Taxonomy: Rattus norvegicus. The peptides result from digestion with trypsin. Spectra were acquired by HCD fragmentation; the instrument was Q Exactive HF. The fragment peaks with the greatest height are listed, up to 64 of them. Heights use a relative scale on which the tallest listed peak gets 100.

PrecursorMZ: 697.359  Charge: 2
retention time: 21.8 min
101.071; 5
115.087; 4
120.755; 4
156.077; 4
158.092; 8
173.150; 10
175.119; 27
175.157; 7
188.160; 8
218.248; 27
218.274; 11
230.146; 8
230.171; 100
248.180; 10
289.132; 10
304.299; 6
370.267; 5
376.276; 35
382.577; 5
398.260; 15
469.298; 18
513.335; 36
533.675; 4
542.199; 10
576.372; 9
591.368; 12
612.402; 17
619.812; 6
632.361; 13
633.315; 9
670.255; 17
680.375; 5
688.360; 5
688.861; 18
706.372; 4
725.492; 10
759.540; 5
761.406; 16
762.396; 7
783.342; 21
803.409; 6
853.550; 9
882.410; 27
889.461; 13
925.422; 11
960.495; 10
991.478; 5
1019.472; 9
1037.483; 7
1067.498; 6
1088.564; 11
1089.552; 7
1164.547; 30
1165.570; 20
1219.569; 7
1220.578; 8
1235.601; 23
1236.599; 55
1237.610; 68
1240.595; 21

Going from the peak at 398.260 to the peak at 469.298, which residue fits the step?
Gap 71.038: alanine (A), residue mass 71.037.

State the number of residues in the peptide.
10 residues.

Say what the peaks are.
| m/z | ion |
|---|---|
| 175.119 | y(1) +R |
| 633.315 | y(5) |
| 925.422 | y(7) +YE |
| 1067.498 | y(9) +AA |
| 398.260 | b(2) +[TMT6plex]-PA |
| 469.298 | b(3) +A |
| 632.361 | b(4) +Y |
| 761.406 | b(5) +E |
| 889.461 | b(6) +Q |
| 960.495 | b(7) +A |
| 1088.564 | b(8) +Q |
| 158.092 | y(1)-NH3 |
| 289.132 | y(2)-NH3 |
| 370.267 | a(2) |
| 688.360 | precursor-H2O++ |
| 101.071 | immonium Q |
| 230.171 | cleaved tag |

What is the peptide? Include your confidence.
[TMT6plex]-PAAYEQAQMR
Probability: 99%